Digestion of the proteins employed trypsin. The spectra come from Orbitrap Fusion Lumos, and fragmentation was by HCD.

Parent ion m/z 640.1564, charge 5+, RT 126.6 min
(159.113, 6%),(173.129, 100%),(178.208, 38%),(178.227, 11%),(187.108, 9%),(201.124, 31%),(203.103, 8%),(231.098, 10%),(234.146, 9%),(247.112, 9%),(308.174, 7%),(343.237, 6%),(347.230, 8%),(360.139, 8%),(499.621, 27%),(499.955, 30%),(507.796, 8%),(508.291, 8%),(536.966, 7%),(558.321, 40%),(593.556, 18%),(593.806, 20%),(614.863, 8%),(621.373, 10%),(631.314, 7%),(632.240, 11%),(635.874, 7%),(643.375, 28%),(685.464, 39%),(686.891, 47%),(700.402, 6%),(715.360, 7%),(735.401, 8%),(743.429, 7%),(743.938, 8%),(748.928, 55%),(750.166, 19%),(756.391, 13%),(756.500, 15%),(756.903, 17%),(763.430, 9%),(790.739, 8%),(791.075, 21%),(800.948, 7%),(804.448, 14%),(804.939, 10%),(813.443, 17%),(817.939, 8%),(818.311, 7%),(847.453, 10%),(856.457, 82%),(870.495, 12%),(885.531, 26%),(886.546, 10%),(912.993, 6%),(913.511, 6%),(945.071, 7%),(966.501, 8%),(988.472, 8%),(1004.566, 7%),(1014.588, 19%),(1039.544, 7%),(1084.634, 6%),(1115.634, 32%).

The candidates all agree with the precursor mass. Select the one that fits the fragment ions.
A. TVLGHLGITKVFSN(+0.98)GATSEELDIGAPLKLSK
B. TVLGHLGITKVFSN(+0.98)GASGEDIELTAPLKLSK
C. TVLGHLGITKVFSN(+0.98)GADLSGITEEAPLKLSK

Answer: C

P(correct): 90%
Explained peaks:
159.11 → y(4) 3+
173.13 → a(2)
201.12 → b(2)
203.10 → int. TE-CO
231.10 → int. TE
234.15 → y(2)
308.17 → int. LGH
343.24 → y(6) 2+
347.23 → y(3)
360.14 → int. TEE
507.80 → y(9) 2+
508.29 → b(5)
558.32 → y(10) 2+
614.86 → y(11) 2+
621.37 → b(6)
643.38 → y(12) 2+
685.46 → y(6)
686.89 → y(13) 2+
743.43 → y(14) 2+
756.50 → y(7)
763.43 → b(15) 2+
800.95 → y(15) 2+
847.45 → b(17)-H2O 2+
856.46 → b(17) 2+
912.99 → b(18) 2+
1014.59 → y(9)
1039.54 → y(20) 2+
1115.63 → y(10)